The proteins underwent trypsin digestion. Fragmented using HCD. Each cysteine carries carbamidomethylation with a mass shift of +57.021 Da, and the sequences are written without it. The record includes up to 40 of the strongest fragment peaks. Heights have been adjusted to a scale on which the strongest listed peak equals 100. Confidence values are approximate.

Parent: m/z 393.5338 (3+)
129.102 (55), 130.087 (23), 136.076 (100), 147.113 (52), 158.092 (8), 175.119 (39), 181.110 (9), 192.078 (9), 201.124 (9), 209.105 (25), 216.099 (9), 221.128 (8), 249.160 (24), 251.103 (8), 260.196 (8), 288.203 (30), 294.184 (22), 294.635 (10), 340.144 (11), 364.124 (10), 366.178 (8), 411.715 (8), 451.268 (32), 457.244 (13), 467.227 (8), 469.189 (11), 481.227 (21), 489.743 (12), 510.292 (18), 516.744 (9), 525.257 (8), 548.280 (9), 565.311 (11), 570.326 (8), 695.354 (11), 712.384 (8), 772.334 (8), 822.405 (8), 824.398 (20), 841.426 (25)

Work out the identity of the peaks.
147.113 is y1, 294.184 is y2, 457.244 is y3, 570.326 is y4, 822.405 is y6, 411.715 is y6^2, 516.744 is b8^2, 129.102 is y1-H2O, 130.087 is y1-NH3, 467.227 is y7-H2O^2, 340.144 is b3-NH3, 366.178 is DHI internal, 136.076 is immonium Y

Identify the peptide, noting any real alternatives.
{"INEDHIYFK": "very strong"}
Likely also present: MAHEFNYIR [z=3] - 175.119 is y1, 288.203 is y2, 451.268 is y3, 469.189 is b4, 565.311 is y4, 712.384 is y5, 841.426 is y6